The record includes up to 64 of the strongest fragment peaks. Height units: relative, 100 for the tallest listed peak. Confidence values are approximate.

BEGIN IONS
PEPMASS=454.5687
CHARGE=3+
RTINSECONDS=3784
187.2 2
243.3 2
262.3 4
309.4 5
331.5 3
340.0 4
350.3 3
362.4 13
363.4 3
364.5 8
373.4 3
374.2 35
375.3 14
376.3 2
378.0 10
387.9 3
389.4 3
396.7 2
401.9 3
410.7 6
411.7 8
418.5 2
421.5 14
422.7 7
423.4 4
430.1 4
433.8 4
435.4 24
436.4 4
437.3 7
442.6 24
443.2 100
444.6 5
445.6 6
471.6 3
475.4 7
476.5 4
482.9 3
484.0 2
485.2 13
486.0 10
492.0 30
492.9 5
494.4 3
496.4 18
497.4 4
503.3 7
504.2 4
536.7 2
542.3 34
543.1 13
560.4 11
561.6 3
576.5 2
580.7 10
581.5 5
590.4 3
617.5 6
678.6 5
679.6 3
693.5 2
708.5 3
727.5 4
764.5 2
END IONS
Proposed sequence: ELHLDHNQISR
Certainty: 90%
Competing matches: LYPEGGQLLDEK (prob. 5%)
PTMs: none; Elemental formula: C57H92N20O19; Intensity explained: 29%; Precursor neutral mass: 1360.684 Da; Order not shown by the fragments: Q8-I9, S10-R11
Peak identities (best match): y2 at 262.3, y9^3 at 374.2, y6^2 at 378.0, y10^3 at 411.7, b7-H2O^2 at 421.5, y7^2 at 435.4, b8-H2O^2 or y4-H2O at 485.2, y8^2 at 492.0, y4 at 503.3, y9^2 at 560.4, y5 at 617.5

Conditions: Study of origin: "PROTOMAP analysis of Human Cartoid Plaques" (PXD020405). Sample species: Homo sapiens. Sample conditions: material: carotid atherosclerotic plaque tissue; clinical group: carotid atherosclerosis; method: SDS-PAGE in-gel tryptic digest, label-free LC-MS/MS; fraction: gel band 160701145910. The proteins were cleaved with trypsin. Tandem mass spectra were obtained by CID. MS2 resolution: low (0.5 m/z tolerance).